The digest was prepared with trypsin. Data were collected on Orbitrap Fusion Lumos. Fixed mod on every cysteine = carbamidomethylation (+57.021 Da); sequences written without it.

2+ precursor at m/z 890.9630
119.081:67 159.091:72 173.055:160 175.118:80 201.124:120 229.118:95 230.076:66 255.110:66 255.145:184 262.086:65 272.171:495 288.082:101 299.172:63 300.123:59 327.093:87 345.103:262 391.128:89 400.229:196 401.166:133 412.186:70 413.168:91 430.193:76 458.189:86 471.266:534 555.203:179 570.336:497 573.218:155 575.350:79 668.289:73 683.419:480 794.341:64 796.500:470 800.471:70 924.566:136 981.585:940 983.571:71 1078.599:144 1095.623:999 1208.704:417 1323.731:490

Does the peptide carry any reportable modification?
No modifications to list.

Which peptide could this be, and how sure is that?
GDGDLDLNGQLLVAQPR (very strong)

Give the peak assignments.
173.055 -> b2, 175.118 -> y1, 201.124 -> int(DL-CO), 229.118 -> int(DL), 230.076 -> b3, 255.145 -> y2-NH3, 272.171 -> y2, 288.082 -> int(DGD), 299.172 -> int(GQL), 327.093 -> b4-H2O, 345.103 -> b4, 400.229 -> y3, 401.166 -> int(DGDL), 430.193 -> a5, 458.189 -> b5, 471.266 -> y4, 555.203 -> b6-H2O, 570.336 -> y5, 573.218 -> b6, 668.289 -> b7-H2O, 683.419 -> y6, 796.500 -> y7, 924.566 -> y8, 981.585 -> y9, 1078.599 -> y10-NH3, 1095.623 -> y10, 1208.704 -> y11, 1323.731 -> y12